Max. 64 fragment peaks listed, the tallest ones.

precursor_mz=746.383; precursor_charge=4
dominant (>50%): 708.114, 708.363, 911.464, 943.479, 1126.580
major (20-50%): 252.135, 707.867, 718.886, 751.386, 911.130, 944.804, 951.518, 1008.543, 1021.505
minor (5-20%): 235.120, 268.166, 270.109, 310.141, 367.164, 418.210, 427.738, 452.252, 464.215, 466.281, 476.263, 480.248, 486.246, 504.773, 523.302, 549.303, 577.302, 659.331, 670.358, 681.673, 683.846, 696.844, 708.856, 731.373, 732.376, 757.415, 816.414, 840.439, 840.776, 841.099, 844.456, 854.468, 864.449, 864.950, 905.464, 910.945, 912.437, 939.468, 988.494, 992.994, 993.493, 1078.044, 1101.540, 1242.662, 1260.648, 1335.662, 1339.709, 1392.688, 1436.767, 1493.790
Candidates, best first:
- GPPPDGPLPLGPC(cam)PHGPPPHGPPPHGPPPR (near certain)
PTMs: carbamidomethylation on C13 | Chemical formula: C137H200N40O34S | Monoisotopic mass: 2981.4871 Da | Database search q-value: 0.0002 | Order not shown by the fragments: G1-P2, P4-D5, G6-L8, P12-C13, P14-H15, P19-H20, P24-H25, P27-R30
Matched peaks:
- int(PH), 235.120
- b3, 252.135
- int(GPL), 268.166
- int(PDG), 270.109
- int(PPD), 310.141
- int(PPDG), 367.164
- y8++, 427.738
- b5, 464.215
- y4, 466.281
- y9++, 476.263
- int(PDGPL), 480.248
- int(PHGPP), 486.246
- y10++, 504.773
- y5, 523.302
- int(PPDGPL), 577.302
- y13++, 670.358
- y28++++, 707.867
- y28++++ isotope, 708.114
- y28++++ 2nd isotope, 708.363
- y14++, 718.886
- b8, 731.373
- y22+++, 751.386
- y7, 757.415
- y25+++, 840.439
- y25+++ isotope, 840.776
- y8, 854.468
- y17++, 864.449
- y17++ isotope, 864.950
- y27+++, 911.130
- y27+++ isotope, 911.464
- y28+++, 943.479
- y9, 951.518
- y19++, 992.994
- y19++ isotope, 993.493
- y10, 1008.543
- y20++, 1021.505
- y21++, 1078.044
- y22++, 1126.580
- y12, 1242.662
- y13, 1339.709
- y14, 1436.767
- y15, 1493.790

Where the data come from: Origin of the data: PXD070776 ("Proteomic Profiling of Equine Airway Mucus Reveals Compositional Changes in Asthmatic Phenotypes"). organism=Equus caballus. The enzyme used for digestion was trypsin. The spectra come from Q Exactive HF, and fragmentation was by HCD.